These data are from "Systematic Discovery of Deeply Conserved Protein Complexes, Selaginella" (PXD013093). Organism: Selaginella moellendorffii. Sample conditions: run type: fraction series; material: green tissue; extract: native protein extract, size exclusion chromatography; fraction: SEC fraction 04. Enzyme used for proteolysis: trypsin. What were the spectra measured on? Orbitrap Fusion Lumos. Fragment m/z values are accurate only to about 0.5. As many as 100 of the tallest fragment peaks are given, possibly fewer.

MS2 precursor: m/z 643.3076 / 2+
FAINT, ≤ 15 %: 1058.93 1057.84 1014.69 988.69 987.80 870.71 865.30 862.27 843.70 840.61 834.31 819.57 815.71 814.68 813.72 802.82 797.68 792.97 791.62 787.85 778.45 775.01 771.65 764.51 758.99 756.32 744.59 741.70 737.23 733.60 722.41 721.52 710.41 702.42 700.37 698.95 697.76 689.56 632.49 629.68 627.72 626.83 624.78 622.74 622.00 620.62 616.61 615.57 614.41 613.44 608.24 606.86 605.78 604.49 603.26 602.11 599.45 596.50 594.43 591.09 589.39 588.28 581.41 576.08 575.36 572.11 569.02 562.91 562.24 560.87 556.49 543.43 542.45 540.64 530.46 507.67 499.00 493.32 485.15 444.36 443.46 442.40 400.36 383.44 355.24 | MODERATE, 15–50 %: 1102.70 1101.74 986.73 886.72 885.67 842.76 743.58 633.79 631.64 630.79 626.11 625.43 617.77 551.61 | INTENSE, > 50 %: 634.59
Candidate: ALSGDVEEFYR - near certain, 99%
Elemental formula: C57H84N14O20
Calculated monoisotopic mass: 1284.5986 Da
Matched intensity: 28%
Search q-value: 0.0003
Precursor neutral mass: 1284.601 Da
Fragment annotation:
y9 2+: 551.61
y4-H2O: 596.50
y4: 614.41
y4 isotope: 615.57
prec-H2O 2+: 634.59
y5: 743.58
y5 isotope: 744.59
y6: 842.76
y6 isotope: 843.70
y8: 1014.69
y9: 1101.74
y9 isotope: 1102.70